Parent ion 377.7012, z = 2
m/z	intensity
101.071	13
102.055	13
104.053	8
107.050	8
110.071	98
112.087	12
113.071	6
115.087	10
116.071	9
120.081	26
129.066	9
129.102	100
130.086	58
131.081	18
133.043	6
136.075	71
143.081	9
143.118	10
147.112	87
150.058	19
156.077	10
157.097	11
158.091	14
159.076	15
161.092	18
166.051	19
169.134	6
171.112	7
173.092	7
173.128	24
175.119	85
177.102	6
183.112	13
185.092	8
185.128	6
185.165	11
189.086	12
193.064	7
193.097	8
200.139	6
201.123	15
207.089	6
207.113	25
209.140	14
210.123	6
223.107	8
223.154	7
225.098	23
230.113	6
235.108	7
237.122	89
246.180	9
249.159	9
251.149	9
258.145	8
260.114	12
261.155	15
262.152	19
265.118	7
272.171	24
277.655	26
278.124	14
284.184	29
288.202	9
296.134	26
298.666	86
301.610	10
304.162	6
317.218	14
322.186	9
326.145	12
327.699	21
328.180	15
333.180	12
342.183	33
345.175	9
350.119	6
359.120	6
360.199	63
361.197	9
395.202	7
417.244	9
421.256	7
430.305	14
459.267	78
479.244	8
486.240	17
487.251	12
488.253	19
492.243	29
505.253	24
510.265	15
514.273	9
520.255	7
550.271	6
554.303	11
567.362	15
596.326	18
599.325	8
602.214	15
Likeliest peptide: ASHVANR
Confidence in the match: highly likely, 95%
Molecular formula: C30H51N13O10; Theoretical neutral mass: 753.3882 Da; Mass error: -0.4 ppm; Matched intensity: 30%; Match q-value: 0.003; Peptide ends: one end was not made by the enzyme
Ion assignments: 110.07 [H immonium], 112.09 [R-NH3 immonium], 131.08 [a2], 158.09 [y1-NH3], 159.08 [b2], 175.12 [y1], 278.12 [b3-H2O], 296.13 [b3], 298.67 [y5^2], 333.18 [y6-H2O^2], 342.18 [y6^2], 360.20 [y3], 395.20 [b4], 459.27 [y4], 596.33 [y5]

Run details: Source organism: Arabidopsis thaliana. Experimental condition: material: anthers; time: flower stage 12-15; genotype: wild type; extract: anti-FLAG immunoprecipitation. The sample was digested using trypsin. Which instrument and fragmentation? LTQ and HCD.